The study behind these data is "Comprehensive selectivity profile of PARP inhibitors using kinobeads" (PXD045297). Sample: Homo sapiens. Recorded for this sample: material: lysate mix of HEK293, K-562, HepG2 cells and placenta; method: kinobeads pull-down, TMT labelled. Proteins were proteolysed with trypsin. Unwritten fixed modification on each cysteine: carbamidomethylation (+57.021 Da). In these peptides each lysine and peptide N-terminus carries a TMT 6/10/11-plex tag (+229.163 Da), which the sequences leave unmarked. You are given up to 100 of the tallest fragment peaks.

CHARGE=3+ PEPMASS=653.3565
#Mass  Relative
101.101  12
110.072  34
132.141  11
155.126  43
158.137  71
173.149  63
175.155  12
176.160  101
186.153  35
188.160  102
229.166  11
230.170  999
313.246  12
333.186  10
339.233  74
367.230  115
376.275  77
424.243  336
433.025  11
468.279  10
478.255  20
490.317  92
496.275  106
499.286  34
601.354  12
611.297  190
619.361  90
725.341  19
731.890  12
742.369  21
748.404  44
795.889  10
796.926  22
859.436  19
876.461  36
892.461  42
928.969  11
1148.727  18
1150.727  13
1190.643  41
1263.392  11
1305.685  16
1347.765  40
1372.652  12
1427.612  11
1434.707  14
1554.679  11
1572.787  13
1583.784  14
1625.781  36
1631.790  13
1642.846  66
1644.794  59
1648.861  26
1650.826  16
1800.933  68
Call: HEDNKQEENK - 99%
Modified residues: only the fixed ones | Molecular formula: C74[13C]12H139N20[15N]3O28 | Error: +0.2 ppm | Intensity explained: 58% | Backbone bonds with an ion: 9 of 9 | Source protein: Filaggrin (FLG, P20930) | Position in protein: 110-119
Labelled peaks:
| m/z | ion |
|---|---|
| 110.072 | H immonium |
| 230.170 | tag ion |
| 339.233 | a1 |
| 367.230 | b1 |
| 376.275 | y1 |
| 468.279 | a2 |
| 478.255 | b2-H2O |
| 490.317 | y2 |
| 496.275 | b2 |
| 601.354 | y3-H2O |
| 611.297 | b3 |
| 619.361 | y3 |
| 725.341 | b4 |
| 748.404 | y4 |
| 859.436 | y5-NH3 |
| 876.461 | y5 |
| 1347.765 | y7 |